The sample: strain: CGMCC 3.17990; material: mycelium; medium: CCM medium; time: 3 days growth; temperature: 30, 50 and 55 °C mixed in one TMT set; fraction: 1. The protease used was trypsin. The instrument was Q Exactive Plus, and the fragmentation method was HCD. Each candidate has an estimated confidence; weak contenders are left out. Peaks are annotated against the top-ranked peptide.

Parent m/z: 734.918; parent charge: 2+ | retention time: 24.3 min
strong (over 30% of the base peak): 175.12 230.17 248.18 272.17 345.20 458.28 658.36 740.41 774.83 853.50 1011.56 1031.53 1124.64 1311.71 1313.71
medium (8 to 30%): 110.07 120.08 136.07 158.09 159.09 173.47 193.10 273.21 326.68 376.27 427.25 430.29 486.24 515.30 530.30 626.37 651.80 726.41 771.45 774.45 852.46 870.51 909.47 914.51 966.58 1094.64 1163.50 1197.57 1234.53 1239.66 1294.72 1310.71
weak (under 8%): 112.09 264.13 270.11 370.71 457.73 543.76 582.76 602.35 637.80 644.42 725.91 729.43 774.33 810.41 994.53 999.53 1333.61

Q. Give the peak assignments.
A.
1011.56	y9
345.20	b1
1124.64	y10
175.12	y1
230.17	cleaved tag
458.28	b2
740.41	b5
853.50	b6
430.29	a2
966.58	b7
726.41	precursor-NH3^2
1294.72	b10
626.37	b4
1094.64	b8
158.09	y1-NH3
914.51	y8
994.53	y9-NH3
729.43	y6
725.91	precursor-H2O^2
112.09	imm R-NH3

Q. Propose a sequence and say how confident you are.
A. (tmt)-DLPANLLQAQ(deam)R [95%]